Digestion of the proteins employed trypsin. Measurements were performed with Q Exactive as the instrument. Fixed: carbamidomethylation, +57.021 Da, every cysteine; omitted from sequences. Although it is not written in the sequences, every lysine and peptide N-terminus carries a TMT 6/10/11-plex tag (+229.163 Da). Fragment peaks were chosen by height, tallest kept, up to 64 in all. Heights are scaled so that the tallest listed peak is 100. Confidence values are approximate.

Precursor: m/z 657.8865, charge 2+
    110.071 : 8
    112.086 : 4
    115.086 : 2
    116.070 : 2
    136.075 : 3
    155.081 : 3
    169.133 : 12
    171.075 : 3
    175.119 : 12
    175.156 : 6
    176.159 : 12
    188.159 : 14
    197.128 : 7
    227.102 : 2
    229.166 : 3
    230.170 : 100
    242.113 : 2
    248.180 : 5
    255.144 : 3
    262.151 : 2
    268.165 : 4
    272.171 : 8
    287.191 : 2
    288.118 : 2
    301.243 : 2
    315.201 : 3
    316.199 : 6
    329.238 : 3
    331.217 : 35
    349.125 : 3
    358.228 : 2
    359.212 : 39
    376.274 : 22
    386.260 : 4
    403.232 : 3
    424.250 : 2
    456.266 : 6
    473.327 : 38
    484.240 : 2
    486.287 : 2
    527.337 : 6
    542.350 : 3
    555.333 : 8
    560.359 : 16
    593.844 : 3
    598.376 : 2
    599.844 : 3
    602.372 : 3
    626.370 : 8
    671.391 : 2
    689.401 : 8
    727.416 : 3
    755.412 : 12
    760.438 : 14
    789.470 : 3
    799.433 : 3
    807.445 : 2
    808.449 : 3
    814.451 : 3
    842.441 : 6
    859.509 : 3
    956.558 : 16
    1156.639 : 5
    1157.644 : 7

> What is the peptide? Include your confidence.
EPVAESPK
How sure: firm
Other possibilities: none in contention

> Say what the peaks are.
230.170,tag ion
359.212,b1
473.327,y2
331.217,a1
376.274,y1
956.558,y7
560.359,y3
760.438,y5
169.133,int(PV-28)
755.412,b5
626.370,b4
555.333,b3
689.401,y4
197.128,int(PV)
456.266,b2
842.441,b6
527.337,a3
268.165,int(PVA)
542.350,y3-18
814.451,a6
859.509,y6
727.416,a5
288.118,int(AES)
484.240,int(PVAES)
598.376,a4
671.391,y4-18

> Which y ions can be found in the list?
y1, y2, y3, y4, y5, y6 and y7.

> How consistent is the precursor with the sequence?
The calculated m/z is 657.8871, so the error is -0.9 ppm.

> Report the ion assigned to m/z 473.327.
The identity of the m/z 473.327 peak is y2: the last 2 residues (PK), charge 1+.